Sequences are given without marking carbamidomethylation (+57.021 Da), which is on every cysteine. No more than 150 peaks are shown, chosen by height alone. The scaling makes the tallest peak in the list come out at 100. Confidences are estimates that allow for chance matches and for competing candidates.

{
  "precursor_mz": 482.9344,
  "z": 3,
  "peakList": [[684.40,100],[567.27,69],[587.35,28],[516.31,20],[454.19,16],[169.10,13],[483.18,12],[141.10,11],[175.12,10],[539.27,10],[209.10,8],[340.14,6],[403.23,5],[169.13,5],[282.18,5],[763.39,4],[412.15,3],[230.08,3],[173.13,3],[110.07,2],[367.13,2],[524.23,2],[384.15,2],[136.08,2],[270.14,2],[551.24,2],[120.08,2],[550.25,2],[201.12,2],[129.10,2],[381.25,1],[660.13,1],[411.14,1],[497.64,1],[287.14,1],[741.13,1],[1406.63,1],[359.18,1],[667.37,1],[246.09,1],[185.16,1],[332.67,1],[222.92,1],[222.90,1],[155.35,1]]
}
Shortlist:
* AHMNLPVPALVER (99%)
Chemical formula: C64H107N19O17S; Calculated monoisotopic mass: 1445.7813 Da; Mass error: +0.0 ppm; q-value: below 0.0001; Measured neutral mass: 1445.781 Da
Identified fragments: 110.07 imm H, 141.10 internal-PA-CO, 169.10 internal-PA, 175.12 y1, 209.10 b2, 246.09 internal-MN, 282.18 internal-PAL, 287.14 y2-NH3, 332.67 b6²⁺, 340.14 b3, 359.18 internal-MNL, 403.23 y3, 454.19 b4, 516.31 y4, 539.27 a5, 550.25 b5-NH3, 567.27 b5, 587.35 y5, 667.37 y6-NH3, 684.40 y6, 763.39 b7

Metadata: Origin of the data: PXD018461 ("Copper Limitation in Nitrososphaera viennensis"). Species of origin: Nitrososphaera viennensis EN76. Sample conditions: strain: EN76; material: cells; treatment: copper limitation (TETA chelator); time: 13 days; extract: TRIzol protein extract. Protease used: trypsin. The spectra were recorded on Q Exactive Plus. Fragment m/z values are singly charged equivalents where a charge could be assigned, and as recorded otherwise.